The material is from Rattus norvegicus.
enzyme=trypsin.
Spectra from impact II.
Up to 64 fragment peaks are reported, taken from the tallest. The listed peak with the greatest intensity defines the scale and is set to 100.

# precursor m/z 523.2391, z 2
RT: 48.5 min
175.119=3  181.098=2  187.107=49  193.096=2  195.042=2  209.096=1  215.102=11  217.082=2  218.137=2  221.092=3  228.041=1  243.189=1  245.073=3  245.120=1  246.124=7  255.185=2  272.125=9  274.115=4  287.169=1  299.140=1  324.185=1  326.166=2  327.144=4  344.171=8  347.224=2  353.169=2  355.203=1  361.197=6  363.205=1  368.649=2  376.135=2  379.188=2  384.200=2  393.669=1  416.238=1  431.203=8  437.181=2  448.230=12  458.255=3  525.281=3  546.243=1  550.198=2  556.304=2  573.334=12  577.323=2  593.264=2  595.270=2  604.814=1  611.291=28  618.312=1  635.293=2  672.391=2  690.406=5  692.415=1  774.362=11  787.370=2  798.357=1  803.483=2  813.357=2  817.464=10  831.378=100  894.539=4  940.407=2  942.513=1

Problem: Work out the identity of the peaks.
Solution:
m/z 175.119: y1
m/z 187.107: a2
m/z 193.096: GY-CO internal
m/z 215.102: b2
m/z 221.092: GY internal
m/z 272.125: b3
m/z 344.171: y2-NH3
m/z 361.197: y2
m/z 431.203: y3-NH3
m/z 437.181: YSW internal
m/z 448.230: y3
m/z 611.291: y4
m/z 774.362: y5
m/z 813.357: y6-H2O
m/z 831.378: y6

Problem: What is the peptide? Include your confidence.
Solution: DVGYYSWR
Confidence in the match: firm, 99%

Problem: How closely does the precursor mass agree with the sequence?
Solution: Expected m/z 523.2405; deviation -2.7 ppm.

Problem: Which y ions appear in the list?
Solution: y1, y2, y3, y4, y5 and y6.

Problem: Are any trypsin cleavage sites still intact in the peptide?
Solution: Zero missed sites.

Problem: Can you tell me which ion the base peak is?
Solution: That's y6 at m/z 831.378, in other words the last 6 residues (GYYSWR), charge 1+.